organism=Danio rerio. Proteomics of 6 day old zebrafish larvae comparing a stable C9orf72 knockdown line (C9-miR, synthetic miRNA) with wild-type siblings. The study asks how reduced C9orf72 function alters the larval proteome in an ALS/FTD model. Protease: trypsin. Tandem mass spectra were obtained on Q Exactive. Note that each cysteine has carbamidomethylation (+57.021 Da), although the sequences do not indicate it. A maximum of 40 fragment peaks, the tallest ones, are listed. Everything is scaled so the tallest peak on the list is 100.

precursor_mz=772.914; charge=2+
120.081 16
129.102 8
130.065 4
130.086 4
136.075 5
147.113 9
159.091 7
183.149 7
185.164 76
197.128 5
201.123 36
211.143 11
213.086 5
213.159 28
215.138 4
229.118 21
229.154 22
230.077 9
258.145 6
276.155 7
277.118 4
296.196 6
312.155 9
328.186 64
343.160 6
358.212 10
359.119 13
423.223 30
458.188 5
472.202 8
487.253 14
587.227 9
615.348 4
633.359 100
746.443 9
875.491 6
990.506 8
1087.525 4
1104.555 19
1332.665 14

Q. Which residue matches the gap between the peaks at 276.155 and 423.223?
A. The step is 147.068; phenylalanine (F) has residue mass 147.068 and matches it.

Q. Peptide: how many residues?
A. Number of residues: 13.

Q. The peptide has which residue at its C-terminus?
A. K, that is, lysine.

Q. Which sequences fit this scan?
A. VIDINDEIPIFEK, probability 99%

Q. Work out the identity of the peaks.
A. 147.113 is y1; 276.155 is y2; 423.223 is y3; 633.359 is y5; 746.443 is y6; 875.491 is y7; 990.506 is y8; 1104.555 is y9; 1332.665 is y11; 213.159 is b2; 328.186 is b3; 129.102 is y1-H2O; 130.086 is y1-NH3; 258.145 is y2-H2O; 615.348 is y5-H2O; 1087.525 is y9-NH3; 185.164 is a2; 183.149 is int IP-CO; 201.123 is int ID-CO; 211.143 is int IP; 229.118 is int ID; 230.077 is int ND; 277.118 is int FE; 343.160 is int DIN; 358.212 is int PIF; 359.119 is int NDE; 458.188 is int DIND; 472.202 is int INDE; 487.253 is int PIFE; 120.081 is F immonium

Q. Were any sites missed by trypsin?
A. No site was missed.

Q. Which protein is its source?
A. Cadherin-17 precursor (cdh17, A0AB13A8W0), residues 487 to 499.